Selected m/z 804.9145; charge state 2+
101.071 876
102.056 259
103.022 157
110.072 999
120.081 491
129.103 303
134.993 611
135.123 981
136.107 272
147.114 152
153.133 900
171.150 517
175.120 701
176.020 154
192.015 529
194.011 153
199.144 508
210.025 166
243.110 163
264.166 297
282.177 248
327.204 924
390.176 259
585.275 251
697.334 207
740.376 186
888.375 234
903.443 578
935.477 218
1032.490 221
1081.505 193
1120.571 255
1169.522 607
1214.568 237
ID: VVQLHEYSEELEK[+6.0201] 99%
Elemental formula: C65[13C]6H111N17O25
Monoisotopic mass: 1607.8138 Da
Intensity explained: 61%
Backbone bonds with an ion: 9 of 12
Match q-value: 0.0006
Protein match: Structural maintenance of chromosomes protein 1A (Smc1a, Q9CU62)
Organism: Mus musculus
Ions assigned:
- immonium H, 110.072
- y1-H2O, 135.123
- b3, 327.204
- y1, 153.133
- immonium Q, 101.071
- y7, 903.443
- a2, 171.150
- b2, 199.144
- y2-H2O, 264.166
- y1-NH3, 136.107
- immonium E, 102.056
- y9²⁺, 585.275
- y2, 282.177
- b10, 1214.568
- y8, 1032.490
- y11-NH3²⁺, 697.334
- y6, 740.376

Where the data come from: Material from Mus musculus was analysed. The study asks whether TET1 has catalytic activity-independent functions at bivalent genes in mouse embryonic stem cells by mapping its protein interactome. FLAG-tagged TET1 immunoprecipitates were compared with empty-vector immunoprecipitates by SILAC, in two label-swapped biological replicates. Conditions of this sample: material: embryonic stem cells; silac mix: Tet1 FLAG IP (light) vs empty vector IP (heavy). Peptides were produced with trypsin as the protease. Fragmentation was carried out by HCD, with LTQ Orbitrap Velos as the instrument.